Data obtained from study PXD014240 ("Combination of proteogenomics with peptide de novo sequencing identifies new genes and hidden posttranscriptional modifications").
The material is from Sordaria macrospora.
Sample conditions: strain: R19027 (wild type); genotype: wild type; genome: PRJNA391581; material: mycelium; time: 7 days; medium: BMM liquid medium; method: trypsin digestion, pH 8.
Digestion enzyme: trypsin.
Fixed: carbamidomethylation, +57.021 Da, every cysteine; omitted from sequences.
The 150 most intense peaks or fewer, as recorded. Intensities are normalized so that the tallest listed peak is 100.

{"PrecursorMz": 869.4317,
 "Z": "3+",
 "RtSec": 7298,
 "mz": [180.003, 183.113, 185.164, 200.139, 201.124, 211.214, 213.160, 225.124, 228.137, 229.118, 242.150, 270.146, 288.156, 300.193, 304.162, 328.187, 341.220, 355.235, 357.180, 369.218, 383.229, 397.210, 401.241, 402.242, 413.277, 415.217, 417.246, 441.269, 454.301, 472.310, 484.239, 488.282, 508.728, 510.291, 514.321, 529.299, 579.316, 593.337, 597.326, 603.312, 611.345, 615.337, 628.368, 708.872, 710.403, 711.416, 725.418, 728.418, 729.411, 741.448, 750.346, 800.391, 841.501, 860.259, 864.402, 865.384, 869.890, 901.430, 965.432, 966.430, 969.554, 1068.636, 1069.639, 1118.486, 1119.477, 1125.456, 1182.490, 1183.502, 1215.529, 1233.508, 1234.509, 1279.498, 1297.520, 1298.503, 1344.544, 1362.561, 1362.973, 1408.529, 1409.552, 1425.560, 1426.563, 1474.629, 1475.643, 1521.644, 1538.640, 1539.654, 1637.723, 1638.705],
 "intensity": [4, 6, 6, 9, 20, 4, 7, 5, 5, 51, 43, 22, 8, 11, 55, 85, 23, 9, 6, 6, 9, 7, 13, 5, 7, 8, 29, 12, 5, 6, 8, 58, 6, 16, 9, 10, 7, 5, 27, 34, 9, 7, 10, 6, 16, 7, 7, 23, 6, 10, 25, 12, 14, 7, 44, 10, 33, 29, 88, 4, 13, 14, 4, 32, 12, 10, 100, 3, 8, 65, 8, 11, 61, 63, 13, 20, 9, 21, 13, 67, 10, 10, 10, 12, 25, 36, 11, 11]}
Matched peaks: 185.164 -> VI-28 internal, 201.124 -> a2, 213.160 -> VI internal, 229.118 -> b2, 242.150 -> LQ internal, 270.146 -> ISS-18 internal, 288.156 -> ISS internal, 300.193 -> a3, 304.162 -> y2, 328.187 -> b3, 341.220 -> LQV internal, 355.235 -> LLQ internal, 401.241 -> ISSL internal, 402.242 -> ISSL internal isotope, 413.277 -> a4, 415.217 -> DVIS internal, 417.246 -> y3, 441.269 -> b4, 454.301 -> LLQV internal, 488.282 -> y4, 510.291 -> b5-18, 597.326 -> b6-18, 603.312 -> y5, 615.337 -> b6, 710.403 -> b7-18, 728.418 -> b7, 750.346 -> y6, 800.391 -> y7-64, 841.501 -> b8, 864.402 -> y7, 965.432 -> y8, 966.430 -> y8 isotope, 969.554 -> b9, 1068.636 -> b10, 1069.639 -> b10 isotope, 1118.486 -> y10-64, 1125.456 -> y9, 1182.490 -> y10, 1183.502 -> y10 isotope, 1233.508 -> y11-64, 1234.509 -> y11-64 isotope, 1279.498 -> y11-18, 1297.520 -> y11, 1408.529 -> y12-17, 1425.560 -> y12, 1426.563 -> y12 isotope, 1521.644 -> y13-17, 1538.640 -> y13, 1539.654 -> y13 isotope, 1637.723 -> y14
Peptide candidates:
1) LDVISSLLQVLQDGCTNM(ox)DAIER (confident, 99%)
Modified residues: oxidation on M18 | Theoretical neutral mass: 2605.2728 Da | Bonds covered: 19 of 22 | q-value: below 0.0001 | From protein: HECT-type E3 ubiquitin transferase (SMACR_06263, A0A8S8ZDN5) | Observed mass: 2605.273 Da | Residues the ladder does not order: L1-D2, E22-R23